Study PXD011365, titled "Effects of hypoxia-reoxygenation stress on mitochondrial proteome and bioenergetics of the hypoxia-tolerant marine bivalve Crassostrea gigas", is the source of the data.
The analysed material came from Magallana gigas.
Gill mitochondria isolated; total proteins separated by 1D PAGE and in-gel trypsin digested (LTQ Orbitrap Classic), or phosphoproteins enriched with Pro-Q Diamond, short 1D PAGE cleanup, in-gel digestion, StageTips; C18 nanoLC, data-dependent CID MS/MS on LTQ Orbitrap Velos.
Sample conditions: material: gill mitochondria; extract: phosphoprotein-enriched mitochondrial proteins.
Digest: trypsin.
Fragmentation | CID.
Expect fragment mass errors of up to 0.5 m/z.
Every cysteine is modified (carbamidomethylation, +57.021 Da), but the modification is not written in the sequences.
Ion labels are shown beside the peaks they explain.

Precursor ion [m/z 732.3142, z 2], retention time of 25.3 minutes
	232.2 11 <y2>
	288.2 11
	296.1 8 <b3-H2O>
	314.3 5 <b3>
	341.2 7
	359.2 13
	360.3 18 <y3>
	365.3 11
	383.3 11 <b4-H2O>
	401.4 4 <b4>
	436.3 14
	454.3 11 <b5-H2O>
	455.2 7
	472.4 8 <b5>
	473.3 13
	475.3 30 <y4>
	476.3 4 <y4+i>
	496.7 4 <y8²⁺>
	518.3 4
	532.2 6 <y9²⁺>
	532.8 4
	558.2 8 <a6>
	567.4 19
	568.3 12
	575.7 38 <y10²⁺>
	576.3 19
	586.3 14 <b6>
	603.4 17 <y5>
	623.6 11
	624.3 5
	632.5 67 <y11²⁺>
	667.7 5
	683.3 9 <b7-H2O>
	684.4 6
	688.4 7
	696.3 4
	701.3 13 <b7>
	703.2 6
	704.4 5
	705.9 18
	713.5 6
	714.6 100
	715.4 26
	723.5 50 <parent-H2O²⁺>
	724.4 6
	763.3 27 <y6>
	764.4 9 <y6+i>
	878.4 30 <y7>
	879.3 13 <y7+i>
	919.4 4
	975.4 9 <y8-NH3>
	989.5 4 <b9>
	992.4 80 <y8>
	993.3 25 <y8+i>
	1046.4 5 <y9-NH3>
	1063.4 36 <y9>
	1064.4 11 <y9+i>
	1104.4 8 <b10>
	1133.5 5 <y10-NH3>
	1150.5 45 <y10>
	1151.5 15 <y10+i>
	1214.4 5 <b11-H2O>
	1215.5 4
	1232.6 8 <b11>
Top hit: EALSANDCQDQGR, 99%
Calculated mass: 1462.6107 Da; Cleavages seen: 10 of 12; Order taken from the database: E1-A2, G12-R13